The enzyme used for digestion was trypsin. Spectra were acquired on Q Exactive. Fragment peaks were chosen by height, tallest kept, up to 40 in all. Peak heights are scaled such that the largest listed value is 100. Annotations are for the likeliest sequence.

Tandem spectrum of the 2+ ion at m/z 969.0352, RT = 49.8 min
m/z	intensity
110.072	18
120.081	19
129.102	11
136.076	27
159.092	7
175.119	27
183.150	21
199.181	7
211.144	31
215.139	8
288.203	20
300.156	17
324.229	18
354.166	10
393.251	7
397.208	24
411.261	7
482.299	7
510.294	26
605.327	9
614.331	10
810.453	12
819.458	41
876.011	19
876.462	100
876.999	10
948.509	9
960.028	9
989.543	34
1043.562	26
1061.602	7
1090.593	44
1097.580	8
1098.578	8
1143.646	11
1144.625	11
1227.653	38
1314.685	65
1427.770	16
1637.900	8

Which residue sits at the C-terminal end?
Arginine, written R.

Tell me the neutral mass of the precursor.
In daltons, 1936.056, from (m/z − 1.00728) × 2.

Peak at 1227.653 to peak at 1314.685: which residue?
Here the gap is 87.032, a match for serine (S) with its residue mass of 87.032.

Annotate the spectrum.
175.119 [y1+], 288.203 [y2+], 876.462 [y8+], 989.543 [y9+], 1090.593 [y10+], 1227.653 [y11+], 614.331 [y11++], 1314.685 [y12+], 1427.770 [y13+], 1637.900 [y15+], 819.458 [y15++], 300.156 [b3+], 397.208 [b4+], 510.294 [b5+], 948.509 [b9+], 1061.602 [b10+], 605.327 [y11-H2O++], 810.453 [y15-H2O++], 482.299 [a5+], 960.028 [prec-H2O++], 183.150 [int(LP-CO)], 211.144 [int(LP)], 215.139 [int(TL)], 324.229 [int(LPL)], 411.261 [int(PLLS)], 110.072 [H immonium], 120.081 [F immonium]

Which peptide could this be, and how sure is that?
ADLPLLSHTLPASFGELR [high]

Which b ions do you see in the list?
b3, b4, b5, b9 and b10.

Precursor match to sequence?
We calculate m/z 969.0282, so the error is +7.2 ppm.